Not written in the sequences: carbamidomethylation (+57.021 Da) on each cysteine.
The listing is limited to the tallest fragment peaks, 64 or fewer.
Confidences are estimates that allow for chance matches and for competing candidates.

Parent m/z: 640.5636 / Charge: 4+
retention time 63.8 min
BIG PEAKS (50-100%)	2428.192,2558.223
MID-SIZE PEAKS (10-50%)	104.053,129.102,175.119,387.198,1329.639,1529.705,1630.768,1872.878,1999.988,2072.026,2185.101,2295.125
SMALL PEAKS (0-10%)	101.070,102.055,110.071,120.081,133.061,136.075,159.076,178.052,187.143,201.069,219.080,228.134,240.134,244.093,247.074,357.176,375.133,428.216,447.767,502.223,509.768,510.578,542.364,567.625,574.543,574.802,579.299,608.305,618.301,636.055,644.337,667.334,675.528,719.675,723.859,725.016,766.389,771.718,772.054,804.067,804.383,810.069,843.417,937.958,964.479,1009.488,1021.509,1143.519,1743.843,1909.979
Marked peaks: [(175.119, "y(1) +R"), (387.198, "y(3) +PD"), (502.223, "y(4) +D"), (1329.639, "y(11)"), (1529.705, "y(13) +AE"), (510.578, "y(13)³⁺"), (1630.768, "y(14) +T"), (1743.843, "y(15) +L"), (1872.878, "y(16) +E"), (2072.026, "y(18) +AK"), (2185.101, "y(19) +L"), (771.718, "y(20)³⁺ +Q"), (2428.192, "y(21) +D"), (810.069, "y(21)³⁺"), (247.074, "b(2) +MD"), (375.133, "b(3) +Q"), (725.016, "b(19)³⁺"), (219.080, "a(2)"), (636.055, "precursor-H2O⁴⁺"), (244.093, "int(DQ)"), (357.176, "int(DQL)"), (428.216, "int(DQLA)"), (101.070, "imm Q"), (102.055, "imm E"), (104.053, "imm M")]
Rank 1: MDQLAKELTAEKRLEGEDDPDR
Posterior probability: 0.99
Mods: none; Elemental formula: C105H175N31O41S; Monoisotopic mass: 2558.2282 Da; Matched intensity: 55%; Bond coverage: 12 of 21; Source protein: Chromogranin-A (Chga, P26339); Protein's organism: Mus musculus

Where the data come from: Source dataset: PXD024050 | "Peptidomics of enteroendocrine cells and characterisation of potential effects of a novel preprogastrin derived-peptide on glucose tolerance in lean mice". The material is from Mus musculus. Peptidomics of mouse enteroendocrine cells (FACS-purified NeuroD1/YFP-positive cells), gastrointestinal tissue and primary intestinal culture supernatants to identify novel gut-derived peptides. Designs include regional comparison along the gut, basal versus forskolin/IBMX/glucose-stimulated secretion, and lean versus high fat diet-fed mice. Selected candidate peptides were then tested in vivo for effects on glucose tolerance. No protease digestion was performed before the peptides were measured. The mass spectrometer used for acquisition was Q Exactive.